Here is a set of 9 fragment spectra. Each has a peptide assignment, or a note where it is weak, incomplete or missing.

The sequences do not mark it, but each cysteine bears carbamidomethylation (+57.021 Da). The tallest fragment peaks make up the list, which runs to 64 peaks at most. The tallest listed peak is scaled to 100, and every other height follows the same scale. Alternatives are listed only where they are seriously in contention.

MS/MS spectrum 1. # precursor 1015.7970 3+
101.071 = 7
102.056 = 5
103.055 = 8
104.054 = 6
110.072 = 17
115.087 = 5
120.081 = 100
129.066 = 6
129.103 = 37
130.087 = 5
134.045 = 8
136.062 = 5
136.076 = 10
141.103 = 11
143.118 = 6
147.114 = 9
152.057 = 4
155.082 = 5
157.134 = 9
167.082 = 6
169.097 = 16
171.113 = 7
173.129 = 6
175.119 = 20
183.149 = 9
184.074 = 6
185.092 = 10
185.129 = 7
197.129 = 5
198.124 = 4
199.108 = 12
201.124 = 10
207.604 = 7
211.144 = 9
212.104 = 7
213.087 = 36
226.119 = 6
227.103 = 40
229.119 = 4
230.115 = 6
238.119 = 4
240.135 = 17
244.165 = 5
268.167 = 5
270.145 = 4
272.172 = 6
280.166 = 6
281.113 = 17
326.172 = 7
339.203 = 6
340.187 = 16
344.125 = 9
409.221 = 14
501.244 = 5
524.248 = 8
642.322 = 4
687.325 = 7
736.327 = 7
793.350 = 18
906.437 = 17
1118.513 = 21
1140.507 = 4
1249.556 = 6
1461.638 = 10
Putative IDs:
1. FKS[+79.9663]PLAMTSSIPELPDMPDIGPDDSFR with an M+2 precursor, moderate
2. FKSPLAMTSS[+79.9663]IPELPDMPDIGPDDSFR with an M+2 precursor, very low
3. FKSPLAMT[+79.9663]SSIPELPDMPDIGPDDSFR with an M+2 precursor, very low
4. FKSPLAMTS[+79.9663]SIPELPDMPDIGPDDSFR with an M+2 precursor, very low
What each peak is, taking the likeliest candidate: {"175.119": "y1", "409.221": "y3", "524.248": "y4", "736.327": "y6", "793.350": "y7", "906.437": "y8", "1118.513": "y10", "1249.556": "y11", "1461.638": "y13", "268.167": "IGP internal", "326.172": "LPD internal", "340.187": "IPE internal", "102.056": "imm E", "104.054": "imm M", "120.081": "imm F"}

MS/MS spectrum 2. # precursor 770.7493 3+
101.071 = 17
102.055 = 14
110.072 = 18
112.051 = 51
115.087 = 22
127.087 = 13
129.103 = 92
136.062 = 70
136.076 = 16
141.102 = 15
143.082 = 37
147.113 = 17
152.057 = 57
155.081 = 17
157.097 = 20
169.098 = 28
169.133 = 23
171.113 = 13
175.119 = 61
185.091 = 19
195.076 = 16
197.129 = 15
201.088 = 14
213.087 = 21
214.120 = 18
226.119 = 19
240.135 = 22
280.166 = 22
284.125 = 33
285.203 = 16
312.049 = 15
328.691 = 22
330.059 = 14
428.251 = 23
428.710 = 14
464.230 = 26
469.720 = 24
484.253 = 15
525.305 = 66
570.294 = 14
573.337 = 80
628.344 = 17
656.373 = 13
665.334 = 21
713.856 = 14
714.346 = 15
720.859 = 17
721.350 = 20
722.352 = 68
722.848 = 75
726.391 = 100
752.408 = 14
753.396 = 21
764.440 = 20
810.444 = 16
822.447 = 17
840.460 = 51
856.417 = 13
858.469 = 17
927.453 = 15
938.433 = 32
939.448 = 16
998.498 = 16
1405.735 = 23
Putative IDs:
1. KRPSTATLNKPVT[+79.9663]APAAPPPSK with an M+1 precursor, very low
2. KRPS[+79.9663]TATLNKPVTAPAAPPPSK with an M+1 precursor, very low
What each peak is, taking the likeliest candidate: {"147.113": "y1", "428.251": "y4", "525.305": "y5", "764.440": "y8", "285.203": "b2", "129.103": "y1-18", "157.097": "y3-18^2"}

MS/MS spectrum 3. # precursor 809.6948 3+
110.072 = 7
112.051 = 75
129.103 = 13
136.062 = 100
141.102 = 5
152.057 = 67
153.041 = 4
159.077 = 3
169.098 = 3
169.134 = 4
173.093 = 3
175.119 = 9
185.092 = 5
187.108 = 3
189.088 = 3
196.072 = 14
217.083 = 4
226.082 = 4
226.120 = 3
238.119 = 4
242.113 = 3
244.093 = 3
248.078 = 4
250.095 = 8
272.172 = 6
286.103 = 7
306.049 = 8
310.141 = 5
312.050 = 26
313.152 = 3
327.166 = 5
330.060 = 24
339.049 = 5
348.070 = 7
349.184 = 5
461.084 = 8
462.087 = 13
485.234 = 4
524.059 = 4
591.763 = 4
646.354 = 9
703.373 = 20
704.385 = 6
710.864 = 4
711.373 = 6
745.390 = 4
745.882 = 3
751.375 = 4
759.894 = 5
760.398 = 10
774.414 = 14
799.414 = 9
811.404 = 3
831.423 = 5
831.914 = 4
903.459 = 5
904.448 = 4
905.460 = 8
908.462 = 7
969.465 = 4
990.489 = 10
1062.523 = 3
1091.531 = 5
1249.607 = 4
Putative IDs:
1. GSS[+79.9663]VKEGHNEAGTTSEAGPSLSSR with an M+2 precursor, low
2. GS[+79.9663]SVKEGHNEAGTTSEAGPSLSSR with an M+2 precursor, very low
3. GSSVKEGHNEAGT[+79.9663]TSEAGPSLSSR with an M+2 precursor, very low
What each peak is, taking the likeliest candidate: {"175.119": "y1", "349.184": "y3", "646.354": "y6", "703.373": "y7", "774.414": "y8", "903.459": "y9", "990.489": "y10", "1091.531": "y11", "1249.607": "y13", "313.152": "b4-98", "110.072": "imm H"}

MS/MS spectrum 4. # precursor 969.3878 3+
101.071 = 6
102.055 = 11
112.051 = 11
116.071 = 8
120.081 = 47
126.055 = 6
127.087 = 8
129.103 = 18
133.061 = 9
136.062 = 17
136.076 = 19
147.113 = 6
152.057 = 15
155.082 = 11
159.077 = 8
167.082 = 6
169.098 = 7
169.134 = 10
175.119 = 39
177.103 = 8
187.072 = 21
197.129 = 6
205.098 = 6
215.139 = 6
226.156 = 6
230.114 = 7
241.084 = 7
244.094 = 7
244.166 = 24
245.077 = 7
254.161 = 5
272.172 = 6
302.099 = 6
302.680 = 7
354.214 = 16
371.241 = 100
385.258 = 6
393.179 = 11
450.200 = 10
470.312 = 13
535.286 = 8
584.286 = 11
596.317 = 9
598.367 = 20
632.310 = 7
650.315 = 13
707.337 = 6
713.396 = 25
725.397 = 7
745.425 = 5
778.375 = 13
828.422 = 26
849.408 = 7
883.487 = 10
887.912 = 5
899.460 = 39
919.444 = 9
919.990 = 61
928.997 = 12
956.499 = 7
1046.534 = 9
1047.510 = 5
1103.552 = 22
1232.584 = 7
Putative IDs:
1. GPPSES[+79.9663]LGAAS[+79.9663]EDEGEEGFADDQVPVR with an M+1 precursor, low
2. GPPS[+79.9663]ESLGAAS[+79.9663]EDEGEEGFADDQVPVR with an M+1 precursor, low
What each peak is, taking the likeliest candidate: {"175.119": "y1", "371.241": "y3", "470.312": "y4", "598.367": "y5", "713.396": "y6", "828.422": "y7", "899.460": "y8", "1046.534": "y9", "1103.552": "y10", "1232.584": "y11", "155.082": "b2", "354.214": "y3-17", "450.200": "b5-18", "650.315": "b7-98", "707.337": "b8-98", "778.375": "b9-98", "849.408": "b10-98", "127.087": "a2", "159.077": "EG-28 internal", "169.134": "VP-28 internal", "177.103": "GF-28 internal", "187.072": "EG internal", "197.129": "VP internal", "205.098": "GF internal", "244.094": "DQ internal", "245.077": "ED internal", "302.099": "DEG internal", "101.071": "imm Q", "102.055": "imm E", "120.081": "imm F"}

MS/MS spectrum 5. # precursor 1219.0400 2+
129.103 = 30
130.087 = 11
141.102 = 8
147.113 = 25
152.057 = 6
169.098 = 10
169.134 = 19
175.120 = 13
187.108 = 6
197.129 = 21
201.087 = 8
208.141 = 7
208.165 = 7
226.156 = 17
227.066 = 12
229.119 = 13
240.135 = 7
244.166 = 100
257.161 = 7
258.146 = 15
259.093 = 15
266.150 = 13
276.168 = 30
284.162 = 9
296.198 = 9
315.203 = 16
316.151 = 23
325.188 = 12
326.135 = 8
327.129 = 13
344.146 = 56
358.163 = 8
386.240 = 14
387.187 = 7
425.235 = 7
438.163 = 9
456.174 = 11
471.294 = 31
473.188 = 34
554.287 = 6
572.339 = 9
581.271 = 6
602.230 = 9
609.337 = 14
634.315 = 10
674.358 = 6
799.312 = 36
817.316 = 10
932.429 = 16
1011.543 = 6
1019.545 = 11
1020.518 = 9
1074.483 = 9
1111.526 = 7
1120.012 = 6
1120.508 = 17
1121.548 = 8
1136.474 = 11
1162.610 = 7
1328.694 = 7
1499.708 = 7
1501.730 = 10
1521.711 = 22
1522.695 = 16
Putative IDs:
1. AEAPVVEEVEAS[+79.9663]APEESNIEEK with an M+1 precursor, low
2. AEAPVVEEVEASAPEES[+79.9663]NIEEK with an M+1 precursor, very low
What each peak is, taking the likeliest candidate: {"147.113": "y1", "1074.483": "y9", "201.087": "b2", "129.103": "y1-18", "130.087": "y1-17", "258.146": "y2-18", "387.187": "y3-18"}

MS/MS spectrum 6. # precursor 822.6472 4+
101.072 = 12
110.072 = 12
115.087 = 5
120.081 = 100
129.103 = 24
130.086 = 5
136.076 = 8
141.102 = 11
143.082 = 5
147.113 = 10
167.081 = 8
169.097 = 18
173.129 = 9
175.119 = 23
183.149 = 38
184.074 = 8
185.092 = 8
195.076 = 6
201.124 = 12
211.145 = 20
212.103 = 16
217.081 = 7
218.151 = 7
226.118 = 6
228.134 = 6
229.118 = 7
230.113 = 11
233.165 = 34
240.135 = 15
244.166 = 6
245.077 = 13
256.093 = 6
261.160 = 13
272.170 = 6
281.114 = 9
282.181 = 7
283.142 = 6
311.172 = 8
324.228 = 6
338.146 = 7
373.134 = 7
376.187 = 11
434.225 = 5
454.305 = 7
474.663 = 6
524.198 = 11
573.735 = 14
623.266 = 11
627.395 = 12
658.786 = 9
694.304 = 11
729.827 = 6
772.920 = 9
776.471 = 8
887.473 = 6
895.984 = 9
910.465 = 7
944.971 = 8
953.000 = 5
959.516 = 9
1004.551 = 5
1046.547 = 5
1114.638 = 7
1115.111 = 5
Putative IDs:
1. FLDEQTQPILNPETEKTSRPS[+79.9663]S[+79.9663]PVKQR with an M+2 precursor, very low
2. FLDEQTQPILNPET[+79.9663]EKTSRPSS[+79.9663]PVKQR with an M+2 precursor, very low
3. FLDEQTQPILNPETEKTS[+79.9663]RPSS[+79.9663]PVKQR with an M+2 precursor, very low
4. FLDEQTQPILNPETEKT[+79.9663]SRPSS[+79.9663]PVKQR with an M+2 precursor, very low
What each peak is, taking the likeliest candidate: {"175.119": "y1", "627.395": "y5", "261.160": "b2", "376.187": "b3", "944.971": "y16-98^2", "233.165": "a2", "324.228": "PIL internal", "373.134": "DEQ internal", "101.072": "imm Q", "120.081": "imm F"}

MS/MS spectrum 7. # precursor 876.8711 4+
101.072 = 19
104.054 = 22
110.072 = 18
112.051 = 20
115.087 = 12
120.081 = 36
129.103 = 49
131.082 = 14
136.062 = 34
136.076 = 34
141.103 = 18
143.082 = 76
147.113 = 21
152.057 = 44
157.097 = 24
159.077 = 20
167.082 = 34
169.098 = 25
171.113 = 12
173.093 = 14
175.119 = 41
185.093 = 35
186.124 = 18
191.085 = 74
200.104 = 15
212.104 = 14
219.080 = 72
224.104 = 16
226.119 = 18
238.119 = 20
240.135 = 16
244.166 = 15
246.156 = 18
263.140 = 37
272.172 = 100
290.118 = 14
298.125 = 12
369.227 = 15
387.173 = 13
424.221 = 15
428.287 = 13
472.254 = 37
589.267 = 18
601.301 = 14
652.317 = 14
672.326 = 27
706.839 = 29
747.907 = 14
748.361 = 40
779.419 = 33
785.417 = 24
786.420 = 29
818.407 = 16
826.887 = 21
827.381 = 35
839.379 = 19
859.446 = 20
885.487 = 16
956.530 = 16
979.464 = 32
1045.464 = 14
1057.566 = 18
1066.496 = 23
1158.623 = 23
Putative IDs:
1. SMAPSMASASGMRS[+79.9663]PPTPGS[+79.9663]PYQSPTEHNEPR with an M+2 precursor, very low
2. SMAPS[+79.9663]MASASGMRSPPTPGS[+79.9663]PYQSPTEHNEPR with an M+2 precursor, very low
3. SMAPSMAS[+79.9663]ASGMRSPPTPGS[+79.9663]PYQSPTEHNEPR with an M+2 precursor, very low
4. SMAPSMASASGMRSPPT[+79.9663]PGS[+79.9663]PYQSPTEHNEPR with an M+2 precursor, very low
What each peak is, taking the likeliest candidate: {"175.119": "y1", "272.172": "y2", "652.317": "y5", "979.464": "y8", "1066.496": "y9", "219.080": "b2", "290.118": "b3", "387.173": "b4", "589.267": "y10-17^2", "839.379": "y15-98^2", "191.085": "a2", "101.072": "imm Q", "104.054": "imm M", "110.072": "imm H", "136.076": "imm Y"}

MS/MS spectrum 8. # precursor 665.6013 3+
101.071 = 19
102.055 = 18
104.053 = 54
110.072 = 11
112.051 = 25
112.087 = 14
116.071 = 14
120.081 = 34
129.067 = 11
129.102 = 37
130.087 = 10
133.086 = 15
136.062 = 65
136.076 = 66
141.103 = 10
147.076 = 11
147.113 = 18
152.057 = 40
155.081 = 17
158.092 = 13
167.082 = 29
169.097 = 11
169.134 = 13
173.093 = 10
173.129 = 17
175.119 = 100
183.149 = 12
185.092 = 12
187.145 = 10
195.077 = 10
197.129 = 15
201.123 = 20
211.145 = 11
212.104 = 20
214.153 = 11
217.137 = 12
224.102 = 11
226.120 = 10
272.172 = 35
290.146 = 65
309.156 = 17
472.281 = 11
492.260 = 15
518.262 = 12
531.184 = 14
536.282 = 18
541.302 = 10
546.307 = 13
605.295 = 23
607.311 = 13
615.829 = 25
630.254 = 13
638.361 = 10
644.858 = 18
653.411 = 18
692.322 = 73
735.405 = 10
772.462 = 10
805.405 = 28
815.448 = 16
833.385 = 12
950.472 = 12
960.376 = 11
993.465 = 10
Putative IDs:
1. ASMS[+79.9663]GDVSDAGMISSLDDR with an M+1 precursor, low
2. AS[+79.9663]MSGDVSDAGMISSLDDR with an M+1 precursor, low
What each peak is, taking the likeliest candidate: {"175.119": "y1", "290.146": "y2", "518.262": "y4", "605.295": "y5", "692.322": "y6", "805.405": "y7", "993.465": "y9", "158.092": "y1-17", "531.184": "b6-98", "630.254": "b7-98", "960.376": "b11-98", "104.053": "imm M", "112.087": "imm R-17"}

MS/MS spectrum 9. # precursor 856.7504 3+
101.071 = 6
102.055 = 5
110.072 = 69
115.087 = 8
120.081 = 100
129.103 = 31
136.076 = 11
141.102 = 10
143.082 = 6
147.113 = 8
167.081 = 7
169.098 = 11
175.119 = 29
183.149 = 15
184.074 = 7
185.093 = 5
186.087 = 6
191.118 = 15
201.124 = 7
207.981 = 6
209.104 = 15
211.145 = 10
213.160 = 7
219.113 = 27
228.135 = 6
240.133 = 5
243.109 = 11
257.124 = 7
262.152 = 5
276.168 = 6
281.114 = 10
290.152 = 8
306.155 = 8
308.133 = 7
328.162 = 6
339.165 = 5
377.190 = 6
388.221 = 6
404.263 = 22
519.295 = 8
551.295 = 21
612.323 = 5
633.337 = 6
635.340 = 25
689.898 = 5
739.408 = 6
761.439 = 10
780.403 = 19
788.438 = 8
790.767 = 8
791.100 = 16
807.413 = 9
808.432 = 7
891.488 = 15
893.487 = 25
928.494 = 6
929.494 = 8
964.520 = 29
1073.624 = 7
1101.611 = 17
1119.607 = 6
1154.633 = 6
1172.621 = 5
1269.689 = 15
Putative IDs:
1. FAAPS[+79.9663]RPLS[+79.9663]PLPAHALFNDKTR with an M+2 precursor, very high
Elemental formula: C110H174N32O35P2; Monoisotopic mass: 2565.2295 Da; Bond coverage: 13 of 21; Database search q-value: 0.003
What each peak is: {"175.119": "y1", "276.168": "y2", "404.263": "y3", "519.295": "y4", "633.337": "y5", "780.403": "y6", "893.487": "y7", "964.520": "y8", "551.295": "y9^2", "1172.621": "y10", "1269.689": "y11", "635.340": "y11^2", "219.113": "b2", "290.152": "b3", "612.323": "b6-98", "191.118": "a2", "262.152": "a3", "115.087": "AA-28 internal", "141.102": "AP-28 internal", "143.082": "AA internal", "169.098": "AP internal", "183.149": "PL-28 internal", "209.104": "AH internal", "211.145": "PL internal", "240.133": "AAP internal", "306.155": "PAH internal", "110.072": "imm H", "120.081": "imm F"}

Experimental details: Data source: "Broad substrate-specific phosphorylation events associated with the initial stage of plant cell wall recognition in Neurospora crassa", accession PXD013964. The sample is from Neurospora crassa. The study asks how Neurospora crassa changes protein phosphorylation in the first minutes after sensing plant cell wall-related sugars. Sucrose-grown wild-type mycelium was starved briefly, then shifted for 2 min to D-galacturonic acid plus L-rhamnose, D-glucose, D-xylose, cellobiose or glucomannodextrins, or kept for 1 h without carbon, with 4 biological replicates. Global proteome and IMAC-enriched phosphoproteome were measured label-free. The proteins were cleaved with trypsin. Acquired on Q Exactive.